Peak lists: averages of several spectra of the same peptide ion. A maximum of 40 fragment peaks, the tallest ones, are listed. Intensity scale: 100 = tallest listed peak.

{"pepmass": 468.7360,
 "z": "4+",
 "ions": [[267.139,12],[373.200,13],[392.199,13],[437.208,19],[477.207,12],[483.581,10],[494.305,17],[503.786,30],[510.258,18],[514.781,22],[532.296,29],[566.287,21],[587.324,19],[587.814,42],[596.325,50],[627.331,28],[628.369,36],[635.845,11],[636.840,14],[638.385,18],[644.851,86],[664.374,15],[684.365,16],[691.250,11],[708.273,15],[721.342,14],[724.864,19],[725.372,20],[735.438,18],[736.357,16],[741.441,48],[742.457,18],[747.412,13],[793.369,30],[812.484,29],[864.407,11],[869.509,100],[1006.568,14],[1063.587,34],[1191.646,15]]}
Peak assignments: y3+ at 373.200 | internal-PQGHG at 477.207 | y13+++ at 483.581 | y9++ at 503.786 | y10++ at 532.296 | y11-H2O++ at 587.324 | y11-NH3++ at 587.814 | y11++ at 596.325 | y5+ at 628.369 | y12-H2O++ at 635.845 | y12++ at 644.851 | y13++ at 724.864 | y13++ 13C at 725.372 | y7+ at 812.484 | y8+ at 869.509 | y9+ at 1006.568 | y10+ at 1063.587 | y11+ at 1191.646
Sequences that fit:
- FFEC[+57.0215]PQGHGAIVRPEK: very high
Modified residues: carbamidomethylation on C4 | Elemental formula: C84H126N24O23S | Backbone bonds with an ion: 9 of 15

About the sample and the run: The sample is from Zea mays. Fragment ions were generated by CID.